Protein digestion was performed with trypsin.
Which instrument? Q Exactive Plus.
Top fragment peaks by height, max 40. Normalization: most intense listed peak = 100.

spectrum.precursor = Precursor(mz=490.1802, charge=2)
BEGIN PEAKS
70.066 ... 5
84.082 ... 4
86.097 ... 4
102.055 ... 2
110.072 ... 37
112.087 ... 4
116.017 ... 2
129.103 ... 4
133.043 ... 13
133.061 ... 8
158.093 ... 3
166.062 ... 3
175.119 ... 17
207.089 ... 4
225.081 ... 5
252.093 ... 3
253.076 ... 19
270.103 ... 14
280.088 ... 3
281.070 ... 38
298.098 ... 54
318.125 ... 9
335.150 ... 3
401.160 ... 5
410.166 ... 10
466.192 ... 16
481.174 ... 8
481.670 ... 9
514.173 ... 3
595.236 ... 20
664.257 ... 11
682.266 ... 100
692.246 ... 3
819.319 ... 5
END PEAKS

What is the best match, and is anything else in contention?
C(+57.02)HSEMC(+57.02)R
Reliability: confident

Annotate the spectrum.
175.12: y1 +R
335.15: y2 +C(+57.02)
466.19: y3 +M
595.24: y4 +E
682.27: y5 +S
819.32: y6 +H
410.17: y6++
298.10: b2 +C(+57.02)H
514.17: b4 +SE
158.09: y1-NH3
318.13: y2-NH3
664.26: y5-H2O
401.16: y6-H2O++
280.09: b2-H2O
133.04: a1
270.10: a2
481.17: precursor-H2O++
481.67: precursor-NH3++
102.06: immonium E
110.07: immonium H
112.09: immonium R-NH3